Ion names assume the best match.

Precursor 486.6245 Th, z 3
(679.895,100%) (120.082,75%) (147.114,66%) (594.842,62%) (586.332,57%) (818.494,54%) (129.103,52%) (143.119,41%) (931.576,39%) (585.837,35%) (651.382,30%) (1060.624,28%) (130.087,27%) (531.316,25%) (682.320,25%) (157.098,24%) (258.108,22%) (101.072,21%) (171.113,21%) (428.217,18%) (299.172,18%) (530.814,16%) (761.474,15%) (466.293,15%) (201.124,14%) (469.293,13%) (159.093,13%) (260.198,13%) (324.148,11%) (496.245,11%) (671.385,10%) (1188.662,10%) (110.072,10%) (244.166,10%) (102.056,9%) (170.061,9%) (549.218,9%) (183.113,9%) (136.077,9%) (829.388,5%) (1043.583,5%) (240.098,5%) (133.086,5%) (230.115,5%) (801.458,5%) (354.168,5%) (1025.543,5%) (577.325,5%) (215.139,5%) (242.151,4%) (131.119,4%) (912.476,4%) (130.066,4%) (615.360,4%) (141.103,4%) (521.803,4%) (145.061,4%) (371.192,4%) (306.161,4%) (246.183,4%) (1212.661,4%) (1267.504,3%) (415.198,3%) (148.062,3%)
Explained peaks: {"147.114": "y1+ +K", "260.198": "y2+ +L", "761.474": "y6+", "818.494": "y7+ +G", "931.576": "y8+ +L", "466.293": "y8++", "1060.624": "y9+ +E", "530.814": "y9++", "594.842": "y10++ +Q", "651.382": "y11++ +I", "679.895": "y12++ +G", "157.098": "b2+ +VG", "130.087": "y1-NH3+", "801.458": "y7-NH3+", "1043.583": "y9-NH3+", "521.803": "y9-H2O++", "585.837": "y10-H2O++", "586.332": "y10-NH3++", "671.385": "y12-NH3++", "129.103": "a2+", "143.119": "internal-GI-CO", "171.113": "internal-GI", "215.139": "internal-TL", "230.115": "internal-QE-CO", "240.098": "internal-QE-H2O", "242.151": "internal-IQ", "258.108": "internal-QE", "299.172": "internal-GIQ", "371.192": "internal-IQE", "428.217": "internal-GIQE", "615.360": "internal-PRFTL", "101.072": "immonium Q", "102.056": "immonium E", "120.082": "immonium F"}
ID: VGIQELGPRFTLK [99%]
Molecular formula: C67H112N18O18 | Calculated monoisotopic mass: 1456.8402 Da | Explained intensity: 79% | Bonds covered: 9 of 12 | Protein: Ribosome production factor 1 (RPF1, Q9H9Y2) | Protein positions: 303-315 | Neutral mass: 1456.852 Da | Order taken from the database: P8-T11

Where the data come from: Sample species: Homo sapiens. Conditions of this sample: method: Q Exactive, LC-MS/MS. Digestion was done with trypsin. How were the ions fragmented? By HCD.